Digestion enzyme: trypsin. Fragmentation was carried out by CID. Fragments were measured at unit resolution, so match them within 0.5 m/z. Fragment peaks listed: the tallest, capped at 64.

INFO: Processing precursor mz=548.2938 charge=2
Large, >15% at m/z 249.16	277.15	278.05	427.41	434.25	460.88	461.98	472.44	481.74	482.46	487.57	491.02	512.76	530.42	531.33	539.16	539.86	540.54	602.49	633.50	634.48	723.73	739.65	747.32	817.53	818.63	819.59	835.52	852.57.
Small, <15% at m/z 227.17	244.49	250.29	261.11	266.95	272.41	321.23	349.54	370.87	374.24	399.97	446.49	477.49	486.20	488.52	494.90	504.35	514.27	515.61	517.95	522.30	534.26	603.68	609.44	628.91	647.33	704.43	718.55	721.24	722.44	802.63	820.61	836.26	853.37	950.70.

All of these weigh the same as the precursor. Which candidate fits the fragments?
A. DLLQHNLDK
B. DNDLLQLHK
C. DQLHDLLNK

It is C, DQLHDLLNK. Count the b and y ions that match: 3 for A, 2 for B and 11 for C.

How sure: 0.99
Marked peaks: b(2)-NH3 at 227.17; y(4)^2+ at 244.49; y(3) at 374.24; y(4) at 487.57; y(4) iso1 at 488.52; y(8)^2+ at 491.02; precursor-H2O^2+ at 539.16; y(5) at 602.49; y(5) iso1 at 603.68; b(5) at 609.44; b(6)-H2O at 704.43; b(6) at 722.44; y(6) at 739.65; b(7)-H2O at 817.53; b(7) at 835.52; y(7) at 852.57